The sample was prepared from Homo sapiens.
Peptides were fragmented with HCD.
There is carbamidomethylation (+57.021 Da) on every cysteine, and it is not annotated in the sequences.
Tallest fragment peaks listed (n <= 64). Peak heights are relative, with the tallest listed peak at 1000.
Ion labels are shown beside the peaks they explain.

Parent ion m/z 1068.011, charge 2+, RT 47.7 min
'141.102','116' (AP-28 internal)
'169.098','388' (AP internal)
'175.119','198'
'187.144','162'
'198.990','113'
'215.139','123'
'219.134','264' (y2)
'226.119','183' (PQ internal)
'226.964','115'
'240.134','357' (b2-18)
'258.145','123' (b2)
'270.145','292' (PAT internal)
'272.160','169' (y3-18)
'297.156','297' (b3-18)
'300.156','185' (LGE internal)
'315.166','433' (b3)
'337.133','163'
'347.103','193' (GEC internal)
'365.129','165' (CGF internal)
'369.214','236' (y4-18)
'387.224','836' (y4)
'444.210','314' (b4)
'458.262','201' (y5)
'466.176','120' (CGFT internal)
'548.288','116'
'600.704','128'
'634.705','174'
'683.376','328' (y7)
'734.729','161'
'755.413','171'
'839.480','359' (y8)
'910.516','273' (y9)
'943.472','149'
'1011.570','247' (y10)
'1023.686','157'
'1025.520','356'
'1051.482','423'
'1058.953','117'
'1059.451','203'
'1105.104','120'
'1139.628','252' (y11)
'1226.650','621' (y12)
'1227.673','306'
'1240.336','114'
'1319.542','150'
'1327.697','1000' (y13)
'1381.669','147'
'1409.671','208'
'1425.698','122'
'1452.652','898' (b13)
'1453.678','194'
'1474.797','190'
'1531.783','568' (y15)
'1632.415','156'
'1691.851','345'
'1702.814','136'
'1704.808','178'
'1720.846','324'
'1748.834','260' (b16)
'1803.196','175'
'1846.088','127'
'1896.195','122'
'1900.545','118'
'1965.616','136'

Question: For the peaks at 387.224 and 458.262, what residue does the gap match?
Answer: The gap amounts to 71.038; the matching residue is alanine (A) at residue mass 71.037.

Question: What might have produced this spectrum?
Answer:
1) (carb)-TLGECGFTSQTARPQAPATV, 99%

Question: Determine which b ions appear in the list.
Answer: b2, b3, b4, b13 and b16.

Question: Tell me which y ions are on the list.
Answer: y2, y4, y5, y7, y8, y9, y10, y11, y12, y13 and y15.

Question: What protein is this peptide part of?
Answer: Elongin-B (ELOB, Q15370), residues 56 to 75.